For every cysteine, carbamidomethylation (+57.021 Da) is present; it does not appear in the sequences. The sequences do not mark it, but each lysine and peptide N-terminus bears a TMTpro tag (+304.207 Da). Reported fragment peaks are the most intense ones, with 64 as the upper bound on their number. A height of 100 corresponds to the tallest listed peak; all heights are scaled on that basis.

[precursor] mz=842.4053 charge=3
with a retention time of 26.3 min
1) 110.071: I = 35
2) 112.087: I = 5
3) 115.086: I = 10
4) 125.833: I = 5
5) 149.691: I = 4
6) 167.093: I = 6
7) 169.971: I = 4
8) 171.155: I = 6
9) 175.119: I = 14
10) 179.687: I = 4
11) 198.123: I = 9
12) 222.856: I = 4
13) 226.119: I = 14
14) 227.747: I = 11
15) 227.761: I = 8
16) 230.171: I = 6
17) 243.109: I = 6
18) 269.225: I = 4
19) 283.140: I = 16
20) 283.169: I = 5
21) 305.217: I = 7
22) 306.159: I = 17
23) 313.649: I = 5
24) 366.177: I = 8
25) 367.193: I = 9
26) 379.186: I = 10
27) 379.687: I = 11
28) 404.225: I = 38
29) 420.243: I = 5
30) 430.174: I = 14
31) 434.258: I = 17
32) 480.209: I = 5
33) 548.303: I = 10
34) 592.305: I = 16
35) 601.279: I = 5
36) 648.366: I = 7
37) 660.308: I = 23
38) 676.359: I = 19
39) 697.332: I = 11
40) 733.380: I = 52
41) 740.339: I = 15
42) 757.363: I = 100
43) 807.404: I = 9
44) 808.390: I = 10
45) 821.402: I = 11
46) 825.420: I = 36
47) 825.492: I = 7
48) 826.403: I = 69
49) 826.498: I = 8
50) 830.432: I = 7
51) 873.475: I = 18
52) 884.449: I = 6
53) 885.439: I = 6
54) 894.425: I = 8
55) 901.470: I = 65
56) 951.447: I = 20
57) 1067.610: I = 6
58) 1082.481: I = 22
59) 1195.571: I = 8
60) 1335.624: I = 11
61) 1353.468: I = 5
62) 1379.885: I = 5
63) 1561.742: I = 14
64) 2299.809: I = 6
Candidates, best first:
1) ENQGPAPQGM(ox)IMGHPPQEMR | 99%
Molecular formula: C99[13C]7H170N30[15N]2O33S3
Monoisotopic mass: 2524.1946 Da
Precursor mass error: -0.2 ppm
Share of listed intensity explained: 59%
Bonds covered: 14 of 19
Protein: pre-mRNA 3' end processing protein WDR33 (WDR33, Q9C0J8)
Residues: 792-811
Organism: Homo sapiens
Precursor neutral mass: 2524.194 Da
Residues the ladder does not order: P7-M10, P16-E18
What each peak is:
1) 110.071: I = 35 [imm. H]
2) 112.087: I = 5 [imm. R-NH3]
3) 115.086: I = 10 [none]
4) 125.833: I = 5 [none]
5) 149.691: I = 4 [none]
6) 167.093: I = 6 [none]
7) 169.971: I = 4 [none]
8) 171.155: I = 6 [none]
9) 175.119: I = 14 [y_1+]
10) 179.687: I = 4 [none]
11) 198.123: I = 9 [int(PQ-CO)]
12) 222.856: I = 4 [none]
13) 226.119: I = 14 [int(PQ)]
14) 227.747: I = 11 [none]
15) 227.761: I = 8 [none]
16) 230.171: I = 6 [none]
17) 243.109: I = 6 [int(NQ)]
18) 269.225: I = 4 [none]
19) 283.140: I = 16 [int(QGP)]
20) 283.169: I = 5 [none]
21) 305.217: I = 7 [tag ion]
22) 306.159: I = 17 [y_2+]
23) 313.649: I = 5 [none]
24) 366.177: I = 8 [none]
25) 367.193: I = 9 [none]
26) 379.186: I = 10 [y_6++]
27) 379.687: I = 11 [none]
28) 404.225: I = 38 [none]
29) 420.243: I = 5 [none]
30) 430.174: I = 14 [int(PQGM(ox))]
31) 434.258: I = 17 [b_1+]
32) 480.209: I = 5 [none]
33) 548.303: I = 10 [b_2+]
34) 592.305: I = 16 [none]
35) 601.279: I = 5 [none]
36) 648.366: I = 7 [a_3+]
37) 660.308: I = 23 [y_5+]
38) 676.359: I = 19 [b_3+]
39) 697.332: I = 11 [none]
40) 733.380: I = 52 [b_4+]
41) 740.339: I = 15 [y_6-NH3+]
42) 757.363: I = 100 [y_6+]
43) 807.404: I = 9 [none]
44) 808.390: I = 10 [none]
45) 821.402: I = 11 [none]
46) 825.420: I = 36 [none]
47) 825.492: I = 7 [none]
48) 826.403: I = 69 [none]
49) 826.498: I = 8 [none]
50) 830.432: I = 7 [b_5+]
51) 873.475: I = 18 [a_6+]
52) 884.449: I = 6 [b_6-NH3+]
53) 885.439: I = 6 [none]
54) 894.425: I = 8 [y_7+]
55) 901.470: I = 65 [b_6+]
56) 951.447: I = 20 [y_8+]
57) 1067.610: I = 6 [none]
58) 1082.481: I = 22 [y_9+]
59) 1195.571: I = 8 [y_10+]
60) 1335.624: I = 11 [y_12-CH4SO+]
61) 1353.468: I = 5 [none]
62) 1379.885: I = 5 [none]
63) 1561.742: I = 14 [none]
64) 2299.809: I = 6 [none]

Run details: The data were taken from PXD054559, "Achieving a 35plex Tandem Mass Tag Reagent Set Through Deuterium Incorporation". The analysed material came from Homo sapiens. For digestion, trypsin was used. Which fragmentation method? HCD.